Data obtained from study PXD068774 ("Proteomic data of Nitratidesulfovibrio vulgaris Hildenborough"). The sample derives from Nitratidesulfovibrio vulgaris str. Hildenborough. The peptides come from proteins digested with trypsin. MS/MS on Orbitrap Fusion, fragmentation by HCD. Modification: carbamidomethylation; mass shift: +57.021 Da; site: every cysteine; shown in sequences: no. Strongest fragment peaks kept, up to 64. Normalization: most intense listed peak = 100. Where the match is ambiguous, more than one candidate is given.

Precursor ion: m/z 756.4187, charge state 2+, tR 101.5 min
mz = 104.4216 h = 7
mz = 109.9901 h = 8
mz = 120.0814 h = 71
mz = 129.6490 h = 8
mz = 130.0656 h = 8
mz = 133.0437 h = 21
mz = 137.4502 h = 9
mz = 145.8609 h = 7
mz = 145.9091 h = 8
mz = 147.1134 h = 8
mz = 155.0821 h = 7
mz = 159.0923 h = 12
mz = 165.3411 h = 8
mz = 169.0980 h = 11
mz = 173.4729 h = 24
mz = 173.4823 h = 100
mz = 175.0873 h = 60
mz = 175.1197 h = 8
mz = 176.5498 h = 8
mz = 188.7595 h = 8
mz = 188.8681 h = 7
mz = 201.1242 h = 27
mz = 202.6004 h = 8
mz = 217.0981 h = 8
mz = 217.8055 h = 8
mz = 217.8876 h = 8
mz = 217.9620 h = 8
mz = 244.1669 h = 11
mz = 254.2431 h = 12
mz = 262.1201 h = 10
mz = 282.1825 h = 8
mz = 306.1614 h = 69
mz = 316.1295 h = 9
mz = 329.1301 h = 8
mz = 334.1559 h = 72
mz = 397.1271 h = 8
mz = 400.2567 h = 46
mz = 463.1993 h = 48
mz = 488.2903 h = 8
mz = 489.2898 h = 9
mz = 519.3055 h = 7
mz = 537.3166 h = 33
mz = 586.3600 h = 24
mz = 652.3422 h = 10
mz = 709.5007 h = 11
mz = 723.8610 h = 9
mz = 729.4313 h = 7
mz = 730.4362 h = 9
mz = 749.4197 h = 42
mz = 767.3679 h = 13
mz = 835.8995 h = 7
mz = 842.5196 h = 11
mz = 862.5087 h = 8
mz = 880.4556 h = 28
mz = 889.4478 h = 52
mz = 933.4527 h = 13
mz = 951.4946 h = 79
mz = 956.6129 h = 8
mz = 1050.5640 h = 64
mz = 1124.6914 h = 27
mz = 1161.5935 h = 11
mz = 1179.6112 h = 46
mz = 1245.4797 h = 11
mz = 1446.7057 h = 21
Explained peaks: [(120.0814, "imm. F"), (133.0437, "imm. C(cam)"), (147.1134, "y1"), (201.1242, "a2"), (244.1669, "y2"), (488.2903, "y4"), (729.4313, "y7"), (842.5196, "y8")]
Leading candidate: DICPAIIGALPFPK
Conf.: 90%
Runners-up: none close
PTMs: only the fixed ones | Formula: C71H114N16O18S | Theoretical neutral mass: 1510.8218 Da | Error: +0.7 ppm | Matched intensity: 12% | Bonds covered: 5 of 13 | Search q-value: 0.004 | Species: Nitratidesulfovibrio vulgaris | Residues whose order the peaks leave open: D1-I6, G8-L10, P11-F12
Apparently also in the isolation window: FWEVALDDHPGVK (2+), giving b2 334.1559, y4 400.2567, b3 463.1993, y5 537.3166, y6 652.3422, y7 767.3679, y8 880.4556, y9 951.4946, y10 1050.5640, y11 1179.6112